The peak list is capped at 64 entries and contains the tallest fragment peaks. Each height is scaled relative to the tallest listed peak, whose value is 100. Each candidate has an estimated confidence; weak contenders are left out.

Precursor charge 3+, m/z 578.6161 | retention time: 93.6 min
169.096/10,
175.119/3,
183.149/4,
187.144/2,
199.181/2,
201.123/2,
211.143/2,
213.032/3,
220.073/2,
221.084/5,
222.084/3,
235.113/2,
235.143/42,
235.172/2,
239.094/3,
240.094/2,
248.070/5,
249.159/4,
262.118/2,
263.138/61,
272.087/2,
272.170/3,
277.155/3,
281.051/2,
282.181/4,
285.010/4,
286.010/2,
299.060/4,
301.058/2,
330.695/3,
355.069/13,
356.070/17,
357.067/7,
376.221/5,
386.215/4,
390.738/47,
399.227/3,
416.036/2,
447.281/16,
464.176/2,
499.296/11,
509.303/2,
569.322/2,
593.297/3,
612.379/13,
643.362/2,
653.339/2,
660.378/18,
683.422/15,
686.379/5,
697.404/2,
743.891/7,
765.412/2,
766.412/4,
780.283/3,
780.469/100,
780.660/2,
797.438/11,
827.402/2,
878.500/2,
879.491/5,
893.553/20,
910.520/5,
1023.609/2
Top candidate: SC(cam)DSFNLLHPIFQR
Confidence in the match: probable
Runners-up: none
Modifications: carbamidomethylation on C2
Monoisotopic mass: 1732.8355 Da
Precursor mass error: -5.2 ppm
Matched intensity: 12%
Bonds covered: 8 of 13
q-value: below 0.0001
Observed mass: 1732.826 Da
Residues the ladder does not order: S1-C2, S4-F5, P10-Q13
Labelled peaks:
y1+: 175.119
y5+: 660.378
y5++: 330.695
y6+: 797.438
y6++: 399.227
y7+: 910.520
y8+: 1023.609
y9++: 569.322
y11++: 686.379
y12++: 743.891
b2+: 248.070
y5-NH3+: 643.362
a2+: 220.073

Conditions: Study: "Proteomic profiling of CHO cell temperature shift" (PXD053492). Organism(s): Cricetulus griseus. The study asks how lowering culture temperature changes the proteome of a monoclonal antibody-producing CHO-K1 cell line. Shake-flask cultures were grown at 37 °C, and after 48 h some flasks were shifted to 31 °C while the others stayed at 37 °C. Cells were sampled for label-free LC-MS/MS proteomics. The sample: strain: CHO-K1 (monoclonal antibody producing); material: cells; medium: SFM-II; treatment: temperature shift to 31 °C. The proteins were cleaved with trypsin. Tandem mass spectra were obtained on Orbitrap Eclipse by means of HCD fragmentation.